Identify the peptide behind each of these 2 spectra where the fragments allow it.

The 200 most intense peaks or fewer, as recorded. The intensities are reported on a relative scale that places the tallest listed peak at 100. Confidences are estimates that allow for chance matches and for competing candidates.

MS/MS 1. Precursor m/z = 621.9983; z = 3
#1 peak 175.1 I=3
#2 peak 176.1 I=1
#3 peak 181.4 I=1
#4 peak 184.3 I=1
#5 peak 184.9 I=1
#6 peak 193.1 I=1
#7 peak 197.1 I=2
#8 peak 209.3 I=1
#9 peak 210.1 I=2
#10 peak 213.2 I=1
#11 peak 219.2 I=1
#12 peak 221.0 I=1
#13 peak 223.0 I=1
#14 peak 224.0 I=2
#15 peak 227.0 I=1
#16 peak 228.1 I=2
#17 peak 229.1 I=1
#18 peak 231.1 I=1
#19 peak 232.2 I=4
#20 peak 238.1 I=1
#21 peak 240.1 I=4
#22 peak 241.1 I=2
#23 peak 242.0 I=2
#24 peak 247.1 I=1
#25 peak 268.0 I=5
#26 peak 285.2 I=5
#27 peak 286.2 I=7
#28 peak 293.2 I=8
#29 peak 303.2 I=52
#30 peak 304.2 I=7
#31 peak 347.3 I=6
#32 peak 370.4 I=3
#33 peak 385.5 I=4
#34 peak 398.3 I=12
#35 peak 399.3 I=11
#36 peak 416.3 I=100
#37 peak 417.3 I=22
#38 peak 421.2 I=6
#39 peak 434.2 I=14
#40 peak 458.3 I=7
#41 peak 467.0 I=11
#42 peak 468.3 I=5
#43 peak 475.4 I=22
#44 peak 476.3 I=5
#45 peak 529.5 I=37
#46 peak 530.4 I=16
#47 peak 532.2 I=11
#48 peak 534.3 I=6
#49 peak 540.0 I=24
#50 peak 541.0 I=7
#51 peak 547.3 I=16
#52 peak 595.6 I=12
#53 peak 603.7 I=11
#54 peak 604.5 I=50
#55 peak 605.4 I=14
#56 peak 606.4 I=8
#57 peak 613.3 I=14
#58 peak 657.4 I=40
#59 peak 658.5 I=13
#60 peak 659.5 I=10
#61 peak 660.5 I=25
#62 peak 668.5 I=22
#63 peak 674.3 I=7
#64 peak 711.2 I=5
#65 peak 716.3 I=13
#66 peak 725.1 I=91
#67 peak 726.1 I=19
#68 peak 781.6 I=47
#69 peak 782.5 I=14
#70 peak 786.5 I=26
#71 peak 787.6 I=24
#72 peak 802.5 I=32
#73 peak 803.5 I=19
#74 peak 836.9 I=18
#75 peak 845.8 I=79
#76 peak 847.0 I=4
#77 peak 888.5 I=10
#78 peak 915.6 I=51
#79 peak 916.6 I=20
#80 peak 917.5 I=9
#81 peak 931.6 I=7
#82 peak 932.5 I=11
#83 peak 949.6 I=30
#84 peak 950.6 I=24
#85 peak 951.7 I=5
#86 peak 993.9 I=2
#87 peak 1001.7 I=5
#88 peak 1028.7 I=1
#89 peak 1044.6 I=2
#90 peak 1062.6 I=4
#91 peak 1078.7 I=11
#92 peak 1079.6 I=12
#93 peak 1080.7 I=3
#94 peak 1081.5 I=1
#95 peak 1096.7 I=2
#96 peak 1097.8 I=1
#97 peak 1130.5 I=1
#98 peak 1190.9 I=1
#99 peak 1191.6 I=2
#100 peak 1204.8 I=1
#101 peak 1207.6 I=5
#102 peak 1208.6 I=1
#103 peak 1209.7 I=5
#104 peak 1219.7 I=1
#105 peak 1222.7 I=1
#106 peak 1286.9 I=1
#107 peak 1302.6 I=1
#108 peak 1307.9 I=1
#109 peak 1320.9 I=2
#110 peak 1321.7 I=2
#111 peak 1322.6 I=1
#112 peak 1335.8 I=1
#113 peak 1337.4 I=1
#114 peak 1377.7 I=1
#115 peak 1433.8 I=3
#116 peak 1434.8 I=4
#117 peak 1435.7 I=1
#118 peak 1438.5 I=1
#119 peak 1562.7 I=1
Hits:
1) (cam)-KADTDTLLYEQIIQR (confidence 50%)
2) K(cam)ADTDTLLYEQIIQR (confidence 15%)
3) KAD(cam)TDTLLYEQIIQR (confidence 5%)
Positional isomers that this scan does not fully resolve.
Peak identities, taking the likeliest candidate:
* 175.1 = y1
* 303.2 = y2
* 416.3 = y3
* 529.5 = y4
* 657.4 = y5
* 786.5 = y6
* 949.6 = y7
* 475.4 = y7 2+
* 1062.6 = y8
* 532.2 = y8 2+
* 802.5 = b7
* 915.6 = b8
* 458.3 = b8 2+
* 1078.7 = b9
* 540.0 = b9 2+
* 1207.6 = b10
* 604.5 = b10 2+
* 668.5 = b11 2+
* 725.1 = b12 2+
* 781.6 = b13 2+
* 845.8 = b14 2+
* 285.2 = y2-H2O
* 286.2 = y2-NH3
* 398.3 = y3-H2O
* 931.6 = y7-H2O
* 932.5 = y7-NH3
* 1044.6 = y8-H2O
* 240.1 = b2-NH3
* 595.6 = b10-H2O 2+
* 417.3 = y3 13C
* 530.4 = y4 13C
* 658.5 = y5 13C
* 803.5 = b7 13C
* 916.6 = b8 13C
* 1208.6 = b10 13C

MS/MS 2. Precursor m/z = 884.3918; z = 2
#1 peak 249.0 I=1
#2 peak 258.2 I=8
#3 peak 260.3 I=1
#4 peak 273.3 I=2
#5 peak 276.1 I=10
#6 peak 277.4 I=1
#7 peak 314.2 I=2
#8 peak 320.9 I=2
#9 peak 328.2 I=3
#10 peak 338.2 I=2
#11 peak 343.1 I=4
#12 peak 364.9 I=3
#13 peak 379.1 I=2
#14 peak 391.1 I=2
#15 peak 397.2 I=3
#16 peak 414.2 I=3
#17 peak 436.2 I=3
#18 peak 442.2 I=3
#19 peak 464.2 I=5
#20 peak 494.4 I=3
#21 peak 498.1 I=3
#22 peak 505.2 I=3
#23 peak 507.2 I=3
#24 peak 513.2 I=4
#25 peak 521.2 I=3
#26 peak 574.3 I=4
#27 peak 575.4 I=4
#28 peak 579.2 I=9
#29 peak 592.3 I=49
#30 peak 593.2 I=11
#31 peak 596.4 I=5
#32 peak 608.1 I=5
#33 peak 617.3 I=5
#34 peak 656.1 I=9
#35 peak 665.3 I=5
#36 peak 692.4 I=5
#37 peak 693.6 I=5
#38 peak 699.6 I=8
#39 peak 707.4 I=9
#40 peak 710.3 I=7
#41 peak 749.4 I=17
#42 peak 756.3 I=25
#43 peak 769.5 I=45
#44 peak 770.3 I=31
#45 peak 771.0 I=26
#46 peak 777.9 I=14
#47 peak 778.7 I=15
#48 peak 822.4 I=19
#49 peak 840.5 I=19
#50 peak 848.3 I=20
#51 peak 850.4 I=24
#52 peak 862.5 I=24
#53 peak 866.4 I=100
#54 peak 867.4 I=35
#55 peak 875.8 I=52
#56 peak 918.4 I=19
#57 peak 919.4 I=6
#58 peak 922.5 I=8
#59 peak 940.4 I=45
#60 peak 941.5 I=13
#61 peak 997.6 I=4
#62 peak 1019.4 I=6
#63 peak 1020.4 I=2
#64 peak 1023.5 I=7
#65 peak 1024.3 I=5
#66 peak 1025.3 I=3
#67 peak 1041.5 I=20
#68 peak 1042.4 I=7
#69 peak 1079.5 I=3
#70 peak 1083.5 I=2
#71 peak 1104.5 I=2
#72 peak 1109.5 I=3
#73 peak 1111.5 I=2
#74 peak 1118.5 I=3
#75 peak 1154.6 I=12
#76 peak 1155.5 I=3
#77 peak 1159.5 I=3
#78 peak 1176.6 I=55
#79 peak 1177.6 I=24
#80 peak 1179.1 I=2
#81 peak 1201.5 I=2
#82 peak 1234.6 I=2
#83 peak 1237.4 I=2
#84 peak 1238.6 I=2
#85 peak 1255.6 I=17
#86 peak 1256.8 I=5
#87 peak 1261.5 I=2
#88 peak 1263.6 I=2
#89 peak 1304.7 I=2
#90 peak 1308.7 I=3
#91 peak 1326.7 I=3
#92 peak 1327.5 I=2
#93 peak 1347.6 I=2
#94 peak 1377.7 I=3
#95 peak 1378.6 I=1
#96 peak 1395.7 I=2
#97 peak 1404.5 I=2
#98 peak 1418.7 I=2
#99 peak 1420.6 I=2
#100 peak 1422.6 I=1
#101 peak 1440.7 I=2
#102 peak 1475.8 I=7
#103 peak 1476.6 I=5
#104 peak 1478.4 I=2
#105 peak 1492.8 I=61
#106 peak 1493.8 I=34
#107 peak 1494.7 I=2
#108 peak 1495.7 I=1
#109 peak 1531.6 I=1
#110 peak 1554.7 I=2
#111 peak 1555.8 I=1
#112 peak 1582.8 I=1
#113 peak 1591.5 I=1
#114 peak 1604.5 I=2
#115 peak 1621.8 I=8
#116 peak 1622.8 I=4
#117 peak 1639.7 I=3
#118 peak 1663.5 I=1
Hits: no confident match

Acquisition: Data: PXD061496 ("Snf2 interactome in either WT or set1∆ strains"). The specimen is from Saccharomyces cerevisiae. Digestion enzyme: trypsin. Acquisition was done on Orbitrap Fusion. Fragment m/z values are accurate only to about 0.5.